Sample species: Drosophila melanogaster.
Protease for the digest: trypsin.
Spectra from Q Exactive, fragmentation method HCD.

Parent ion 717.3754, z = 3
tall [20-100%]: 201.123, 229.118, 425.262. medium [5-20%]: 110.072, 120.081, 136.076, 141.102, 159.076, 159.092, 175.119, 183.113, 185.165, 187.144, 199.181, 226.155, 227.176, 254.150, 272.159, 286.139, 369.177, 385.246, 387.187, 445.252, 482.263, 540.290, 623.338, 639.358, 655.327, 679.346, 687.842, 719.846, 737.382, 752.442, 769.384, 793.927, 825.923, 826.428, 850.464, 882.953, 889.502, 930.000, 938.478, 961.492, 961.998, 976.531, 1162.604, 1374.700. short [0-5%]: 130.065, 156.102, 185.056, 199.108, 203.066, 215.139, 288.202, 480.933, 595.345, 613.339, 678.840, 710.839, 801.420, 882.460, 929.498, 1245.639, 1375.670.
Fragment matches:
175.119: y(1) +R
288.202: y(2) +L
425.262: y(3) +H
540.290: y(4) +D
639.358: y(5) +V
752.442: y(6) +L
889.502: y(7) +H
445.252: y(7)^2+
976.531: y(8) +S
1162.604: y(9) +W
655.327: y(10)^2+ +M[+15.9949]
719.846: y(11)^2+ +E
769.384: y(12)^2+ +V
825.923: y(13)^2+ +L
882.460: y(14)^2+ +L
961.492: y(16)^2+ +GT
229.118: b(2) +DL
286.139: b(3) +G
387.187: b(4) +T
710.839: y(11)-18^2+
737.382: y(12)-64^2+
793.927: y(13)-64^2+
850.464: y(14)-64^2+
929.498: y(16)-64^2+
369.177: b(4)-18
482.263: b(5)-18
595.345: b(6)-18
201.123: a(2)
159.076: GT internal
187.144: TL-28 internal
199.181: LL-28 internal
215.139: TL internal
227.176: LL internal
254.150: LGT-18 internal
272.159: LGT internal
385.246: LGTL internal
110.072: imm H
159.092: imm W
826.428: y(13)^2+ isotope
930.000: y(16)-64^2+ isotope
961.998: y(16)^2+ isotope
Potential peptides:
1. DLGTLLVEM[+15.9949]WSHLVDHLR	99%
Precursor mass error: +2.5 ppm
Intensity explained: 80%
Backbone bonds with an ion: 16 of 17
Protein match: Cyclic GMP-AMP synthase-like protein (CG7194, Q9VSH0)
Location: 271-288
Observed mass: 2149.104 Da
Residues whose order the peaks leave open: D1-L2